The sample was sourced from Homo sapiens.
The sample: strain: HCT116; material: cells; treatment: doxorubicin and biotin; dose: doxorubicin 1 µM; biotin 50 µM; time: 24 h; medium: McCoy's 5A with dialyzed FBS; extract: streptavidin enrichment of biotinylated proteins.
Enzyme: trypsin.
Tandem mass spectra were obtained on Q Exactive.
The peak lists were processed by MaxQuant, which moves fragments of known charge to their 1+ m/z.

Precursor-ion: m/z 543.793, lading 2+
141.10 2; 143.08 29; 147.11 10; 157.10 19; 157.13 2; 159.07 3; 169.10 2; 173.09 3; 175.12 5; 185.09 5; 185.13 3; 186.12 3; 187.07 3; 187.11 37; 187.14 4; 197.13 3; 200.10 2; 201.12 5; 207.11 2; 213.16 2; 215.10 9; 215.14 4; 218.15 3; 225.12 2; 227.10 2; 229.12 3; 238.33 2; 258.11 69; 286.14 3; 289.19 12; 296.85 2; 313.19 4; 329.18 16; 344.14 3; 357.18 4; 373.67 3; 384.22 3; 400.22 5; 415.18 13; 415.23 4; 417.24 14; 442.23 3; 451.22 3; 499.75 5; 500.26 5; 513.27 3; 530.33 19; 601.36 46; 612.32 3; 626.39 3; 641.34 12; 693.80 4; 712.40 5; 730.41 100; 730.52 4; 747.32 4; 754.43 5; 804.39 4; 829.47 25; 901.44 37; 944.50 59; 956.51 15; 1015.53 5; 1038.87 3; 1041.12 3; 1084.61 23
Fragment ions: b2 at 143.08, y1 at 147.11, int. AL-CO at 157.13, int. AD-CO at 159.07, int. AL at 185.13, int. AD at 187.07, int. DV-CO at 187.11, int. QA at 200.10, y2-NH3 at 201.12, int. DV at 215.10, y2 at 218.15, int. VE at 229.12, b3 at 258.11, int. ADV at 286.14, y3 at 289.19, int. ALQ at 313.19, a4 at 329.18, int. DVE at 344.14, b4 at 357.18, int. ALQA at 384.22, y4-NH3 at 400.22, int. ADVE at 415.18, y4 at 417.24, int. EALQ at 442.23, y5 at 530.33, y6 at 601.36, y7-H2O at 712.40, y7 at 730.41, y8 at 829.47, y9 at 944.50
Leading candidate: AADVEALQAAK 99%
Modifications: none; Monoisotopic mass: 1085.5717 Da; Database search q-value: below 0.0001; Observed mass: 1085.571 Da; Termini: one end was not made by the enzyme; Order taken from the database: none